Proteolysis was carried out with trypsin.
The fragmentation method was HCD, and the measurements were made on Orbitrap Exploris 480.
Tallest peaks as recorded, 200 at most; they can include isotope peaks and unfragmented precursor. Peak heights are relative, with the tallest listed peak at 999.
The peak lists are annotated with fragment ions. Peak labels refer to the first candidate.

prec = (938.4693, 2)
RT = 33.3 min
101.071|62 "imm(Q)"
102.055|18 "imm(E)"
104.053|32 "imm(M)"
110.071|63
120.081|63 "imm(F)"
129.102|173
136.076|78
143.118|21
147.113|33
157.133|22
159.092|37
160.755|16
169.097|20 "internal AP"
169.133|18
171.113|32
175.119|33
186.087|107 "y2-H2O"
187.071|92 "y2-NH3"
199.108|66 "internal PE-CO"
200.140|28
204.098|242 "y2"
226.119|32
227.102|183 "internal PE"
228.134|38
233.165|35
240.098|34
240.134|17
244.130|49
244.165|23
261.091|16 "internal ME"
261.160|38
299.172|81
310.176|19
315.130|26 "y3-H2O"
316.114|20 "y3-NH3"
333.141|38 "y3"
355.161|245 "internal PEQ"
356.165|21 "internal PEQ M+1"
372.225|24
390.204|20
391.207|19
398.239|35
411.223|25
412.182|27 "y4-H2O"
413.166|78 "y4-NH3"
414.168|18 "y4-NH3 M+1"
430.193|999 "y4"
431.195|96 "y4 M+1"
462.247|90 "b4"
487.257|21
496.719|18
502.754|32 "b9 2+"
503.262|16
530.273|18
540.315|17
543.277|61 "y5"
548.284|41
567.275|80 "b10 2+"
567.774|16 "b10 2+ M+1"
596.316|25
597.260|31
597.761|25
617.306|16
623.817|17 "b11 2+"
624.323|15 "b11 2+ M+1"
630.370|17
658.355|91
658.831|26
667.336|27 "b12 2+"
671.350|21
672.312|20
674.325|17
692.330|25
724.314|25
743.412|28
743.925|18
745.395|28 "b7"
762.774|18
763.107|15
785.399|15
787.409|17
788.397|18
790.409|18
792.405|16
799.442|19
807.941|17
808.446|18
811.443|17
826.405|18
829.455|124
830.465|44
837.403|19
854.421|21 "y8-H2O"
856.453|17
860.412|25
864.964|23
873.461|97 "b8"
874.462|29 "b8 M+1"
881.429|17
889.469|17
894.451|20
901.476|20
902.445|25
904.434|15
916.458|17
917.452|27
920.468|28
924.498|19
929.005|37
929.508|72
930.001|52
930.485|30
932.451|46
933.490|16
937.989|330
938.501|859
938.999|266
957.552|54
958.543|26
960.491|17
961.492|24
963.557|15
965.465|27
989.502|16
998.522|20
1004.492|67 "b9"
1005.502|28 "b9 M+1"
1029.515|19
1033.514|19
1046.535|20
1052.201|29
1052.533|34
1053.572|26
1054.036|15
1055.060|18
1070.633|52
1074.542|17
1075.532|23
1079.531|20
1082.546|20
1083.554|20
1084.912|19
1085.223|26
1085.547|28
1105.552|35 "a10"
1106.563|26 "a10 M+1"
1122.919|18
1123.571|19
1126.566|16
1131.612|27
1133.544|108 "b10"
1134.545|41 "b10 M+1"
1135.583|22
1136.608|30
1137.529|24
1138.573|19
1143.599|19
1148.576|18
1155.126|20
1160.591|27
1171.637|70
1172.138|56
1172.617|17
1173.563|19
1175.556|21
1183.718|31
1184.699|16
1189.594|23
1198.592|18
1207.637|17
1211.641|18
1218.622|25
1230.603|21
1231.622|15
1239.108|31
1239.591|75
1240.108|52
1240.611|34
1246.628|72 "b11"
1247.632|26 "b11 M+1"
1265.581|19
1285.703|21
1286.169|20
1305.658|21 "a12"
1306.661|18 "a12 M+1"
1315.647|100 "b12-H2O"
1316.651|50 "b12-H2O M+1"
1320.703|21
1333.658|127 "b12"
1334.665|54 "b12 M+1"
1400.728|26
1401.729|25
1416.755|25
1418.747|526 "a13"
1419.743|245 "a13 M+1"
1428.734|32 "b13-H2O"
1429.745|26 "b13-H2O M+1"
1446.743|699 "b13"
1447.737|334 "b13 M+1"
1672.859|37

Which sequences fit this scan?
RSFAPVSQMELSIPEQG, 99%